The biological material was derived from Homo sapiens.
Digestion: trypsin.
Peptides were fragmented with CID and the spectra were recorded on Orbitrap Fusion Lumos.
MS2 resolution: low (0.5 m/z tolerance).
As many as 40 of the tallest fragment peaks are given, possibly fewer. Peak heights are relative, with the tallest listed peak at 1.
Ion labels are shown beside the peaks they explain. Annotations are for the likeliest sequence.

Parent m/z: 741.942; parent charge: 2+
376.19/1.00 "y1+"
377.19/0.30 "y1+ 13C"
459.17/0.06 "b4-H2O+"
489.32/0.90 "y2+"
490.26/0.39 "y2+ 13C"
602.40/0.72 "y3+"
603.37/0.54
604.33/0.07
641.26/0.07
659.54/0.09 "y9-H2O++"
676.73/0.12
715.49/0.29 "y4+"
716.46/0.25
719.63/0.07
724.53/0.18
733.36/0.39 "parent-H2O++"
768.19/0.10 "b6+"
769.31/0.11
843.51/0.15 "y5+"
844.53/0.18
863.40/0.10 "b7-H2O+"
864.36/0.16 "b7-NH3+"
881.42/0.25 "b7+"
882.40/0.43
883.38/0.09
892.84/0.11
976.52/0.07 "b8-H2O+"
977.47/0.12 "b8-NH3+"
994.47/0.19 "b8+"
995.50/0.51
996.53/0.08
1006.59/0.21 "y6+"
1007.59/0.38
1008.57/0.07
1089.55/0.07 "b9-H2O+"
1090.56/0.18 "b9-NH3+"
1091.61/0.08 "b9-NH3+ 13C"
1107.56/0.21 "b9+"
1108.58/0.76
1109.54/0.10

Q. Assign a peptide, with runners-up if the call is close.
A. FDTIYQILLK[TMT6plex] - 0.99

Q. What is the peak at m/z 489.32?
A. m/z 489.32 is labelled y2+, which refers to the last 2 residues (LK), charge 1+.